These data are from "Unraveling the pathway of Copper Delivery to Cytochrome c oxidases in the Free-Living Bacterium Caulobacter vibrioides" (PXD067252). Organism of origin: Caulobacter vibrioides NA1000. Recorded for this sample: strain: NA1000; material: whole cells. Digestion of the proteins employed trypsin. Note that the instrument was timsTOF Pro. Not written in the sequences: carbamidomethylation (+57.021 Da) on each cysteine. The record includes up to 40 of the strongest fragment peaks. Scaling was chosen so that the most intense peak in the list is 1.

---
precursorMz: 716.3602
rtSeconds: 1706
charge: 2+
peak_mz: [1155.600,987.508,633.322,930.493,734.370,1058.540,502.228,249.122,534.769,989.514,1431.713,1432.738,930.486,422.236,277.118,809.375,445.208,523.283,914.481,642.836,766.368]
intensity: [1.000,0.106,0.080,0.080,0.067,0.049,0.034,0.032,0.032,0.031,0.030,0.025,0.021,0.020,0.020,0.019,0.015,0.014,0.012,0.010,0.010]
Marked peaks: 249.122 a2, 277.118 b2, 422.236 internal PAGPV, 445.208 b4, 502.228 b5, 523.283 internal PAGPVT, 633.322 y6, 734.370 y7, 930.486 y9, 987.508 y10, 1058.540 y11, 1155.600 y12, 1431.713 p
Shortlist: {"FEPAGPVTGNDSIK": "near certain, 99%"}
Monoisotopic mass: 1430.7042 Da
Backbone bonds with an ion: 6 of 13
Neutral mass: 1430.706 Da
Order taken from the database: F1-E2, P6-V7, G9-K14